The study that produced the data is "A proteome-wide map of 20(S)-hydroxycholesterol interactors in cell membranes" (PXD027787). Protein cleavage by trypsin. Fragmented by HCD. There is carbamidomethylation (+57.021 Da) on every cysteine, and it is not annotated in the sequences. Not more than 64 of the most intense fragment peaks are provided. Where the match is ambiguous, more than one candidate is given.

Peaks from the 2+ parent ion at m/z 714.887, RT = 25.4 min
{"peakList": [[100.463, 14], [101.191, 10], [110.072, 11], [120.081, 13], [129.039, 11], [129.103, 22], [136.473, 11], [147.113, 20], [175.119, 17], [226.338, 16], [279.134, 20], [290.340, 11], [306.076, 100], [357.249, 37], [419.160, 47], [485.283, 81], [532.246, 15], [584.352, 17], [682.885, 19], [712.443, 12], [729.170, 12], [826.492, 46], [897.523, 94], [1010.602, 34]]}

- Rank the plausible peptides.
  (+43.01)-DM(+15.99)LLANKVPAAAR
Match confidence: highly likely

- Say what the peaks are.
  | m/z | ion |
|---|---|
| 175.119 | y1 +R |
| 485.283 | y5 |
| 584.352 | y6 +V |
| 712.443 | y7 +K |
| 826.492 | y8 +N |
| 897.523 | y9 +A |
| 1010.602 | y10 +L |
| 306.076 | b2 +(+43.01)-DM(+15.99) |
| 419.160 | b3 +L |
| 532.246 | b4 +L |
| 682.885 | prec-CH4SO++ |

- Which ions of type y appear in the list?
  y1, y5, y6, y7, y8, y9 and y10.

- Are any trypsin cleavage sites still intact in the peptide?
  Yes, 1: after K7.